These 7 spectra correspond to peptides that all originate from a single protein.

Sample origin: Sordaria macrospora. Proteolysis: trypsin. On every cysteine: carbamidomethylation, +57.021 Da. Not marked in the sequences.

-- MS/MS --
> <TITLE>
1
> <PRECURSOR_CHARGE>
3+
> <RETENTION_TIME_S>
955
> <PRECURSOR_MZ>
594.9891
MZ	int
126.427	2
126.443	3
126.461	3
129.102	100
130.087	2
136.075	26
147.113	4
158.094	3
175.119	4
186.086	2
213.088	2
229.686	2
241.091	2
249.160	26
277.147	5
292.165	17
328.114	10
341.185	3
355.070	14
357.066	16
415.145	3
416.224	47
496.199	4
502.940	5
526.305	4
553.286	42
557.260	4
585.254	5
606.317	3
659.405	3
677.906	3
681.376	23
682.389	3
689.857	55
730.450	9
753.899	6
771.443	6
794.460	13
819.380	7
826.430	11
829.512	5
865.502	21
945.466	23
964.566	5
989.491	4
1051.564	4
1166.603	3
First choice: LYKPDDSVALKHPSGR - 99%
Peak labels: 689.857 y(13)++ | 416.224 y(4)+ | 553.286 y(5)+ | 249.160 a(2)+ | 136.075 imm. Y | 681.376 y(6)+ | 865.502 y(8)+ | 292.165 internal-YK | 794.460 y(7)+ | 826.430 y(15)-H2O++ | 328.114 internal-PDD | 819.380 b(7)+ | 753.899 y(14)++ | 964.566 y(9)+ | 585.254 internal-PDDSVA | 277.147 y(5)++ | 502.940 y(14)+++ | 989.491 b(9)+ | 526.305 y(10)++ | 175.119 y(1)+ | 415.145 internal-PDDS | 158.094 y(1)-NH3+ | 213.088 internal-PD

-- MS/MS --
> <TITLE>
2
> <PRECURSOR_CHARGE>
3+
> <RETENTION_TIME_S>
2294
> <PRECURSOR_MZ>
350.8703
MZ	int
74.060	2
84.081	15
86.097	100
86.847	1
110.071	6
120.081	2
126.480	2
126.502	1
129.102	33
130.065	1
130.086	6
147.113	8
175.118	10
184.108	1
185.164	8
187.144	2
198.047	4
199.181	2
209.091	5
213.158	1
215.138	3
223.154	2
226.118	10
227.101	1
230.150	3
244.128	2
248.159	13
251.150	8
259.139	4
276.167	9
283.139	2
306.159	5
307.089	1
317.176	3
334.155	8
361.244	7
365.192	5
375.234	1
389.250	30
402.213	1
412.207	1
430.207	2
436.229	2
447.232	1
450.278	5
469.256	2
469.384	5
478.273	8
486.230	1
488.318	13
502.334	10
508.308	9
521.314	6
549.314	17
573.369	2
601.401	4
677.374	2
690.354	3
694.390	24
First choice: IDKWFLTK - 99%
Peak labels: 86.097 imm. L/I | 129.102 y(1)-H2O+ | 694.390 y(5)+ | 84.081 imm. K-NH3 | 248.159 y(2)+ | 508.308 y(4)+ | 147.113 y(1)+ | 334.155 internal-WF | 361.244 y(3)+ | 130.086 y(1)-NH3+ | 306.159 internal-WF-CO | 215.138 internal-LT | 230.150 y(2)-H2O+ | 690.354 b(5)+ | 430.207 internal-DKW | 244.128 internal-DK | 677.374 y(5)-NH3+ | 74.060 y(1)++ | 120.081 imm. F | 469.256 y(7)++ | 187.144 internal-LT-CO
Further peaks fit a co-eluting peptide: HLGGLAIITR/3 at m/z 350.88, with 175.118 y(1)+ | 251.150 b(2)+ | 276.167 y(2)+ | 365.192 b(4)+ | 389.250 y(3)+ | 478.273 b(5)+ | 502.334 y(4)+ | 549.314 b(6)+ | 573.369 y(5)+

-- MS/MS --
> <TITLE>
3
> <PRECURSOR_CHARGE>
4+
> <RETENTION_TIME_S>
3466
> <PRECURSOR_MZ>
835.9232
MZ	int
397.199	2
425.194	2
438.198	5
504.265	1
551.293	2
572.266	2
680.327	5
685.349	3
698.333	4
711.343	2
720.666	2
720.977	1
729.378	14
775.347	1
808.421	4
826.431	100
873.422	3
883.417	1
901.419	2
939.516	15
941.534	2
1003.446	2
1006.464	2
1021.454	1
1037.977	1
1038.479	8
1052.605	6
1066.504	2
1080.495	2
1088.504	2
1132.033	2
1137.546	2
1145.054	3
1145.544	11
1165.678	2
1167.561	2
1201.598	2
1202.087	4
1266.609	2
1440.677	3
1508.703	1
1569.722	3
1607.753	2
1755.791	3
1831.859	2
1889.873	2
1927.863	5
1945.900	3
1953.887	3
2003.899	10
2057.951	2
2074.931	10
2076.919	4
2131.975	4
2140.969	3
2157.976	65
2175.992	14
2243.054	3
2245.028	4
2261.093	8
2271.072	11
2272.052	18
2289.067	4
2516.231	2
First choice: MVGHFISEHVENAGVHSGDATLILPPQDLEK - 99%
Peak labels: 826.431 y(7)+ | 2157.976 b(21)-H2O+ | 2272.052 b(22)-NH3+ | 939.516 y(8)+ | 729.378 y(6)+ | 2175.992 b(21)+ | 2271.072 b(22)-H2O+ | 2074.931 b(20)+ | 2003.899 b(19)+ | 1038.479 b(9)+ | 1052.605 y(9)+ | 680.327 internal-PPQDLE | 438.198 internal-PPQD | 808.421 y(7)-H2O+ | 2289.067 b(22)+ | 685.349 b(6)+ | 1145.054 b(22)++ | 1607.753 b(15)+ | 901.419 b(8)+ | 1831.859 b(17)+ | 572.266 b(5)+ | 397.199 a(4)+ | 1088.504 b(21)++ | 1165.678 y(10)+ | 425.194 b(4)+ | 1137.546 b(10)+ | 1201.598 b(23)++ | 1266.609 b(11)+ | 2057.951 b(20)-NH3+ | 1037.977 b(20)++ | 504.265 y(4)+ | 883.417 b(8)-H2O+ | 1508.703 b(14)+

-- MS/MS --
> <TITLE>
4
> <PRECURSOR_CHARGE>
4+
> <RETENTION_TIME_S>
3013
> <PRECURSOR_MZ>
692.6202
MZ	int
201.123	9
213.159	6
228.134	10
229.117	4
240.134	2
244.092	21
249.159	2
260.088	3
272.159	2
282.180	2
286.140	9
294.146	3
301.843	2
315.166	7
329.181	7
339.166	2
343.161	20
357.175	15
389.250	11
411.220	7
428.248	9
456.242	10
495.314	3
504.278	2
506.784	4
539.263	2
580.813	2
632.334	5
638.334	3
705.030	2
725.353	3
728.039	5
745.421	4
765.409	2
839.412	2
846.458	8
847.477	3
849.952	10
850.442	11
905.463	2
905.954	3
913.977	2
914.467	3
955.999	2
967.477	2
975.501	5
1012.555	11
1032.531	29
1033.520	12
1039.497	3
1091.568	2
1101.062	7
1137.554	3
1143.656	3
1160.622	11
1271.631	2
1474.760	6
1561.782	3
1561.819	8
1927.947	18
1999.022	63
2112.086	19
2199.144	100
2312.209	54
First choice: LGGEVISIATQHSSVQKGETLQDTLR - 99%
Peak labels: 2199.144 y(20)+ | 1999.022 y(18)+ | 2312.209 y(21)+ | 1032.531 y(9)+ | 244.092 internal-QD | 343.161 internal-GGEV | 2112.086 y(19)+ | 1927.947 y(17)+ | 357.175 b(4)+ | 389.250 y(3)+ | 1160.622 y(10)+ | 228.134 b(3)+ | 849.952 y(15)++ | 456.242 b(5)+ | 428.248 a(5)+ | 201.123 internal-IS | 286.140 internal-GEV | 846.458 y(7)+ | 1561.819 y(14)+ | 329.181 a(4)+ | 315.166 internal-SVQ | 1474.760 y(13)+ | 213.159 internal-VI | 975.501 y(8)+ | 632.334 y(5)+ | 229.117 internal-EV | 745.421 y(6)+ | 638.334 b(13)-H2O++ | 913.977 y(16)++ | 339.166 b(4)-H2O+ | 580.813 y(10)++ | 504.278 y(4)+ | 955.999 y(17)-NH3++ | 905.463 y(16)-NH3++ | 1091.568 y(20)-NH3++ | 272.159 internal-SIA

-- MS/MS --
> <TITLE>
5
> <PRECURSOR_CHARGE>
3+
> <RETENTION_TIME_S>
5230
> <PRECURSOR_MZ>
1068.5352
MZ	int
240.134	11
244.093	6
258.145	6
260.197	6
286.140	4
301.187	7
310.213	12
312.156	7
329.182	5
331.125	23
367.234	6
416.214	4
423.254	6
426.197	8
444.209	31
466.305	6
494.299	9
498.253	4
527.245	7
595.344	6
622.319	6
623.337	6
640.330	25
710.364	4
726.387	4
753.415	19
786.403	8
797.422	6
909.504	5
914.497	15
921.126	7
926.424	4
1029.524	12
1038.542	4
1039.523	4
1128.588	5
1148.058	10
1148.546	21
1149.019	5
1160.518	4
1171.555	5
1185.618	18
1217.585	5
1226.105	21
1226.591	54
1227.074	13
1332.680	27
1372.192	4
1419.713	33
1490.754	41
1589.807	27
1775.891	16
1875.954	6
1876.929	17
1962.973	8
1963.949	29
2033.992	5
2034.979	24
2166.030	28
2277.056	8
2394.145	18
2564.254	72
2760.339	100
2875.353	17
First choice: LSGADPVLGVEMASTGEVASFGVDKYEAYLK - 99%
Peak labels: 2760.339 y(26)+ | 2564.254 y(24)+ | 1490.754 y(13)+ | 1419.713 y(12)+ | 444.209 b(5)+ | 1963.949 y(18)+ | 2166.030 y(20)+ | 1589.807 y(14)+ | 1332.680 y(11)+ | 640.330 b(7)+ | 2034.979 y(19)+ | 331.125 internal-SGAD | 1226.105 y(23)++ | 753.415 b(8)+ | 1185.618 y(10)+ | 2394.145 y(22)+ | 1876.929 y(17)+ | 2875.353 y(27)+ | 1775.891 y(16)+ | 914.497 y(7)+ | 310.213 internal-PVL | 1029.524 y(8)+ | 240.134 b(3)-H2O+ | 1148.058 y(21)++ | 494.299 y(4)+ | 2277.056 y(21)-H2O+ | 426.197 b(5)-H2O+ | 786.403 y(6)+ | 312.156 internal-DPV | 301.187 a(4)+ | 595.344 internal-PVLGVE | 260.197 y(2)+ | 423.254 y(3)+ | 244.093 internal-GAD | 622.319 b(7)-H2O+ | 623.337 y(5)+ | 258.145 b(3)+ | 367.234 internal-PVLG | 466.305 internal-PVLGV | 909.504 b(10)+ | 329.182 b(4)+ | 1217.585 y(23)-NH3++ | 1128.588 y(9)+ | 416.214 a(5)+ | 1372.192 y(26)-NH3++ | 286.140 internal-GVE | 710.364 y(12)++ | 1038.542 b(11)+

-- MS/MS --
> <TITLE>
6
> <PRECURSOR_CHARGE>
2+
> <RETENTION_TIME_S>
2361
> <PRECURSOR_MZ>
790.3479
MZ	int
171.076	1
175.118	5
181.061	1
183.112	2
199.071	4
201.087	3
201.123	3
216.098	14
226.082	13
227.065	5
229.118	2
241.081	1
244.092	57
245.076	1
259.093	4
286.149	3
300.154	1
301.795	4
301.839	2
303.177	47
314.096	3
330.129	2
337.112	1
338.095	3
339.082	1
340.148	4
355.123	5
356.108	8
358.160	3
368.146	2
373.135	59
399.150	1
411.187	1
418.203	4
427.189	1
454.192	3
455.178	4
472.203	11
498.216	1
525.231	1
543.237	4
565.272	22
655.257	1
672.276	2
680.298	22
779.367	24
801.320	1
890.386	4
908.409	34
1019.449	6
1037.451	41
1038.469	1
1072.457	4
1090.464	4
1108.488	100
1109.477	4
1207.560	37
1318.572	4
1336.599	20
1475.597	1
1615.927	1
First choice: NEEVAEEVDFDQR - 99%
Peak labels: 1108.488 y(9)+ | 373.135 b(3)+ | 244.092 b(2)+ | 303.177 y(2)+ | 1037.451 y(8)+ | 1207.560 y(10)+ | 908.409 y(7)+ | 779.367 y(6)+ | 565.272 y(4)+ | 680.298 y(5)+ | 1336.599 y(11)+ | 216.098 a(2)+ | 226.082 b(2)-H2O+ | 472.203 b(4)+ | 356.108 b(3)-NH3+ | 1019.449 y(8)-H2O+ | 227.065 b(2)-NH3+ | 355.123 b(3)-H2O+ | 175.118 y(1)+ | 259.093 internal-EE | 455.178 b(4)-NH3+ | 418.203 y(3)+ | 340.148 internal-EEV-H2O | 543.237 b(5)+ | 201.087 internal-AE | 358.160 internal-EEV | 286.149 y(2)-NH3+ | 454.192 b(4)-H2O+ | 201.123 internal-EV-CO | 330.129 internal-AEE | 672.276 b(6)+ | 229.118 internal-EV | 801.320 b(7)+ | 655.257 b(6)-NH3+ | 241.081 internal-EE-H2O | 525.231 b(5)-H2O+ | 300.154 internal-EVA

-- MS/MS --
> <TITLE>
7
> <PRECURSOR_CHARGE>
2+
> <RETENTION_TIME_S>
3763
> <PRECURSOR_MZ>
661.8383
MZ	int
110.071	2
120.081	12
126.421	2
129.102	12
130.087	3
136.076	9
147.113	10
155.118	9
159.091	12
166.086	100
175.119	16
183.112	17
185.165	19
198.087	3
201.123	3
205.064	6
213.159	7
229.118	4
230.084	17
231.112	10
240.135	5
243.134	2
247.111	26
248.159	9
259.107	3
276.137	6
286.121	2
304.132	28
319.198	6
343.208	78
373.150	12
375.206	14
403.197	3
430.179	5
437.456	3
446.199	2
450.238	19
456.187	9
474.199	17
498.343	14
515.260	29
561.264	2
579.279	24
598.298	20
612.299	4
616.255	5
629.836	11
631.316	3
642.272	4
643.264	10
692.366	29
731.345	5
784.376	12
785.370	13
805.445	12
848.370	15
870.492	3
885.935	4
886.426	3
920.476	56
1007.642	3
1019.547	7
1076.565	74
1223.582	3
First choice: VM[Oxidation]GVDLIEMATK - 99%
Peak labels: 1076.565 y(10)+ | 920.476 y(8)+ | 692.366 y(6)+ | 304.132 b(3)+ | 247.111 b(2)+ | 579.279 y(5)+ | 450.238 y(4)+ | 183.112 b(2)-CH4SO+ | 375.206 a(4)+ | 805.445 y(7)+ | 129.102 y(1)-H2O+ | 629.836 p-CH4SO++ | 147.113 y(1)+ | 248.159 y(2)+ | 1019.547 y(9)+ | 319.198 y(3)+ | 276.137 a(3)+ | 240.135 b(3)-CH4SO+ | 612.299 y(11)++ | 403.197 b(4)+ | 631.316 b(6)+ | 130.087 y(1)-NH3+ | 286.121 b(3)-H2O+ | 561.264 y(5)-H2O+

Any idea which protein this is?
Pyrimidine-specific carbamoyl phosphate synthase-aspartate carbamoyl transferase (SMACR_00930, A0A8S8ZWV7).